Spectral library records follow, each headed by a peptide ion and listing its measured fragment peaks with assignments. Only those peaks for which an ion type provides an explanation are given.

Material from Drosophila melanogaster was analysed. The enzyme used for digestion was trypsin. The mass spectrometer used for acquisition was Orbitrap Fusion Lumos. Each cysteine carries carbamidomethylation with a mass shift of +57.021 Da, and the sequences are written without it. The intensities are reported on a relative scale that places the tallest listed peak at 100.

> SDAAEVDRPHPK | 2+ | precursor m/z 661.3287
* 226.153	2 y2-H2O+
* 244.163	7 y2+
* 274.101	3 b3+
* 474.183	1 b5+
* 524.782	1 y9++
* 634.377	3 y5+
* 749.404	2 y6+
* 844.384	2 b8+
* 848.467	3 y7+
* 977.504	4 y8+
* 1048.550	2 y9+
* 1050.489	3 a10+
* 1078.490	21 b10+
* 1119.596	13 y10+
* 1321.644	100 precursor+
Estimated probability: 0.99

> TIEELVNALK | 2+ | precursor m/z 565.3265
* 147.112	2 y1+
* 187.144	62 a2+
* 215.139	14 b2+
* 260.194	2 y2+
* 331.238	2 y3+
* 344.183	2 b3+
* 428.251	2 y4-NH3+
* 445.279	8 y4+
* 455.219	1 b4-H2O+
* 473.226	2 b4+
* 544.347	10 y5+
* 657.433	11 y6+
* 786.474	19 y7+
* 897.510	6 y8-H2O+
* 898.488	3 y8-NH3+
* 915.516	100 y8+
Estimated probability: 0.99

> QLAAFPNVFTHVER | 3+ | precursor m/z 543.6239
* 175.118	2 y1+
* 212.102	8 PN internal
* 214.155	8 a2+
* 224.139	2 b2-H2O+
* 242.150	3 b2+
* 296.161	11 b3-NH3+
* 311.171	5 PNV internal
* 313.188	2 b3+
* 366.213	3 b4-H2O+
* 367.198	9 b4-NH3+
* 403.230	3 y3+
* 458.240	2 FPNV internal
* 513.282	10 b5-H2O+
* 540.287	3 y4+
* 641.337	20 y5+
* 724.378	14 b7-H2O+
* 770.390	2 y6-H2O+
* 788.405	39 y6+
* 823.446	5 b8-H2O+
* 887.473	17 y7+
* 1001.515	21 y8+
* 1081.540	10 y9-NH3+
* 1098.567	100 y9+
* 1245.643	30 y10+
* 1316.678	3 y11+
* 1387.714	7 y12+
Estimated probability: 0.99